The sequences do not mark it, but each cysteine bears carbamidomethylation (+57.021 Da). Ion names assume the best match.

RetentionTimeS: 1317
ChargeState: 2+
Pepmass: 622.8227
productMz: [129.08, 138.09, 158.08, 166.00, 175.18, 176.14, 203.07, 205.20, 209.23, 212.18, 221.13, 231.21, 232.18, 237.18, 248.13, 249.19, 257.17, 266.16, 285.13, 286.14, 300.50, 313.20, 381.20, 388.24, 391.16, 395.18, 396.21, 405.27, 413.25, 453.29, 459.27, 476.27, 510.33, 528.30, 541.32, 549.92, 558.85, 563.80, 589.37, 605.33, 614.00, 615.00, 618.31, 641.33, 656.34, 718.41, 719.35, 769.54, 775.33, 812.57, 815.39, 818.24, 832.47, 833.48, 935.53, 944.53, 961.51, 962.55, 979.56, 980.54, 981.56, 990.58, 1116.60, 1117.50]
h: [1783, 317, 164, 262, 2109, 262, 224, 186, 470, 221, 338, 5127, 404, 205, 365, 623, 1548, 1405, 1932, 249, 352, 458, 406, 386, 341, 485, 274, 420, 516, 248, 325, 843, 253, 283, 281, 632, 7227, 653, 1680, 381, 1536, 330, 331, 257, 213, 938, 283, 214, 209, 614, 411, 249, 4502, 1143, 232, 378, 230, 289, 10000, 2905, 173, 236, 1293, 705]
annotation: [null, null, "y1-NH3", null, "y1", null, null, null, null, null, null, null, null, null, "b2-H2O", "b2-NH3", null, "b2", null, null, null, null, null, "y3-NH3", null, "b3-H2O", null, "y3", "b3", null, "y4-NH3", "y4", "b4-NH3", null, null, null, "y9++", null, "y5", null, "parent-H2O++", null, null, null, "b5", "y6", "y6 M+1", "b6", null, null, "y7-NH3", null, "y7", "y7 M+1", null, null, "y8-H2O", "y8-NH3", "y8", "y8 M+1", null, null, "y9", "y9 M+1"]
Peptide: KHFNELATER
Estimated confidence: 0.99
Matched intensity: 67%
Bond coverage: 8 of 9

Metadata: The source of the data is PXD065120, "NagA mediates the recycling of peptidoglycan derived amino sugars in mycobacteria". Sample source (organism): Mycolicibacterium smegmatis. Sample conditions: material: whole cells; medium: Middlebrook 7H9; time: mid-exponential phase (OD600 0.8); genotype: nagA deletion mutant. The proteins were cleaved with trypsin. The measurements were made on Orbitrap Fusion. Fragments were measured at unit resolution, so match them within 0.5 m/z.